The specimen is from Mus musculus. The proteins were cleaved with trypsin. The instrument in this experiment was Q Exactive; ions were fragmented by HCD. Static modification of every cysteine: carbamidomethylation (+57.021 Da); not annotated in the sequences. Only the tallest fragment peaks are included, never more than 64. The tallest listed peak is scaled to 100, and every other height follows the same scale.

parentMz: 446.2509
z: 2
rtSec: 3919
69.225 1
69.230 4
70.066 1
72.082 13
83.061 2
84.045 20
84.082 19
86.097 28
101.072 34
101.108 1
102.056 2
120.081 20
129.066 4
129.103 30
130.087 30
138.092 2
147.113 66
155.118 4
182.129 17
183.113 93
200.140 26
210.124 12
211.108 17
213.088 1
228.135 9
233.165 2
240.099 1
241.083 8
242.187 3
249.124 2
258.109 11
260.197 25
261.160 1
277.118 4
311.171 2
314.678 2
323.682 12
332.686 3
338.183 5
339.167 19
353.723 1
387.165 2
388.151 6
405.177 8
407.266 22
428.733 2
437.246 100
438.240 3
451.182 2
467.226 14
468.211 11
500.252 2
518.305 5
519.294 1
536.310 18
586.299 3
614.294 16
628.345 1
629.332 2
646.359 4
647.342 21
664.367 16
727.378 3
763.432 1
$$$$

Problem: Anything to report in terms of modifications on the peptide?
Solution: Modifications to report: none.

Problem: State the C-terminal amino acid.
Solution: K (lysine).

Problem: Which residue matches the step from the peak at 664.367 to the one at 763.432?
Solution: The separation is 99.065, consistent with valine (V) at residue mass 99.068.

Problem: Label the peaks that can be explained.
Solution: Imm-V 72.082 | Imm-E-H2O 84.045 | Imm-K-NH3 84.082 | Imm-L/I 86.097 | a1+ 101.072 | Imm-K 101.108 | Imm-E 102.056 | Imm-F 120.081 | y1-H2O+ 129.103 | y1-NH3+ 130.087 | y1+ 147.113 | a2+ 200.140 | b2-H2O+ 210.124 | b2-NH3+ 211.108 | b2+ 228.135 | internal FL-CO 233.165 | internal QE-H2O 240.099 | y2-H2O+ 242.187 | internal EF-CO 249.124 | internal QE 258.109 | y2+ 260.197 | internal FL 261.160 | internal EF 277.118 | y5-H2O++ 323.682 | y5++ 332.686 | b3-H2O+ 338.183 | b3-NH3+ 339.167 | internal QEF-H2O 387.165 | internal QEF 405.177 | y3+ 407.266 | precursor-H2O++ 437.246 | b4-H2O+ 467.226 | b4-NH3+ 468.211 | y4+ 536.310 | b5-H2O+ 614.294 | y5-H2O+ 646.359 | y5-NH3+ 647.342 | y5+ 664.367 | b6-H2O+ 727.378 | y6+ 763.432

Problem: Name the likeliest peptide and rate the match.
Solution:
1) QVQEFLK - firm